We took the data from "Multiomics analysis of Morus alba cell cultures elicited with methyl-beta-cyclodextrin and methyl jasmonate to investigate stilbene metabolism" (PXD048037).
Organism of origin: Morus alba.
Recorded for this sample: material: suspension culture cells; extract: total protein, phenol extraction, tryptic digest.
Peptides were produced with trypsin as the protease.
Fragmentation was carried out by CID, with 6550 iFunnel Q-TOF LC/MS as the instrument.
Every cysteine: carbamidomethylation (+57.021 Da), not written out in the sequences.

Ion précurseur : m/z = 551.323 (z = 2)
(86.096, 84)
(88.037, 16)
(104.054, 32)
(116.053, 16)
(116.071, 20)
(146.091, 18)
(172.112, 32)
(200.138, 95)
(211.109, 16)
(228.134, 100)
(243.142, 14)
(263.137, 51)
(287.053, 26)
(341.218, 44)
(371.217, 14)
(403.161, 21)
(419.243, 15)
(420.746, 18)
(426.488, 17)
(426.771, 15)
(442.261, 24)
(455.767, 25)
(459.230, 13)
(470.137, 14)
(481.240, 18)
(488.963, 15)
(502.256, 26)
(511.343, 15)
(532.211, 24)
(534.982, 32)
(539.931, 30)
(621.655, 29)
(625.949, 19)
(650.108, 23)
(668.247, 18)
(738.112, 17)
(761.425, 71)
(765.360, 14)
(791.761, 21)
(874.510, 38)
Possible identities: {"NLLTQLRPF": 0.95}
Modified residues: none; Formula: C51H84N14O13; Calculated mass: 1100.6342 Da; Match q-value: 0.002; From protein: 26S proteasome non-ATPase regulatory subunit 11 (L484_020511, W9SB87); Residues: 70-78; Cleavage: one end was not made by the enzyme; Residues the ladder does not order: N1-L2, Q5-L6, P8-F9
Fragment assignments:
(86.096, 84) = Imm-L/I
(88.037, 16) = none
(104.054, 32) = none
(116.053, 16) = none
(116.071, 20) = none
(146.091, 18) = none
(172.112, 32) = none
(200.138, 95) = a2
(211.109, 16) = b2-NH3
(228.134, 100) = b2
(243.142, 14) = none
(263.137, 51) = y2
(287.053, 26) = none
(341.218, 44) = b3
(371.217, 14) = none
(403.161, 21) = none
(419.243, 15) = y3
(420.746, 18) = none
(426.488, 17) = none
(426.771, 15) = none
(442.261, 24) = b4
(455.767, 25) = none
(459.230, 13) = none
(470.137, 14) = none
(481.240, 18) = none
(488.963, 15) = none
(502.256, 26) = none
(511.343, 15) = none
(532.211, 24) = none
(534.982, 32) = none
(539.931, 30) = none
(621.655, 29) = none
(625.949, 19) = none
(650.108, 23) = none
(668.247, 18) = none
(738.112, 17) = none
(761.425, 71) = y6
(765.360, 14) = none
(791.761, 21) = none
(874.510, 38) = y7